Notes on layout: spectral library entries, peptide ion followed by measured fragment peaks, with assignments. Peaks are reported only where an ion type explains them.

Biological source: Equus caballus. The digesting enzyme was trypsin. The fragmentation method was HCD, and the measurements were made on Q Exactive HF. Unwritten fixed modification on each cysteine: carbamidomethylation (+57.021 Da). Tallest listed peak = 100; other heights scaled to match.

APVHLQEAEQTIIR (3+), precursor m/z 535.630
158.092  9 "y1-NH3"
175.119  78 "y1"
271.176  10 "y2-NH3"
288.204  33 "y2"
306.695  20 "y5-H2O++"
323.686  16 "b6++"
334.188  13 "internal PVH"
379.205  13 "b7-H2O++"
379.696  18 "b7-NH3++"
388.203  34 "b7++"
401.288  42 "y3"
405.223  13 "b4"
423.726  17 "b8++"
447.272  11 "internal PVHL"
502.334  95 "y4"
518.302  32 "b5"
575.331  13 "internal PVHLQ"
612.386  15 "y5-H2O"
613.366  37 "y5-NH3"
630.393  100 "y5"
646.363  22 "b6"
704.373  13 "internal PVHLQE"
741.427  20 "y6-H2O"
758.403  11 "y13-H2O++"
759.436  62 "y6"
775.410  57 "b7"
830.469  19 "y7"
846.452  35 "b8"
959.526  11 "y8"
975.493  21 "b9"
Confidence: very strong, 99%

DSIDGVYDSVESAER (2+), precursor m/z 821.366
175.072  3 "a2"
175.119  9 "y1"
201.123  3 "internal SI"
203.067  11 "b2"
272.125  7 "internal DGV"
286.140  4 "internal IDG"
298.139  14 "b3-H2O"
316.151  4 "b3"
431.179  3 "b4"
462.228  13 "y4"
470.190  7 "b5-H2O"
488.200  6 "b5"
559.271  6 "a6"
569.258  6 "b6-H2O"
587.269  4 "b6"
591.279  13 "y5"
690.346  7 "y6"
777.372  29 "y7"
892.402  31 "y8"
1055.466  100 "y9"
1154.528  8 "y10"
1211.561  27 "y11"
1326.583  34 "y12"
Confidence: very strong, 99%

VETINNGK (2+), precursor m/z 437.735
102.055  21 "immonium E"
129.102  52 "y1-H2O"
147.113  100 "y1"
186.123  22 "y2-H2O"
201.123  87 "a2"
204.134  25 "y2"
229.119  42 "b2"
432.222  44 "y4"
646.349  97 "y6"
775.391  43 "y7"
Confidence: very strong, 98%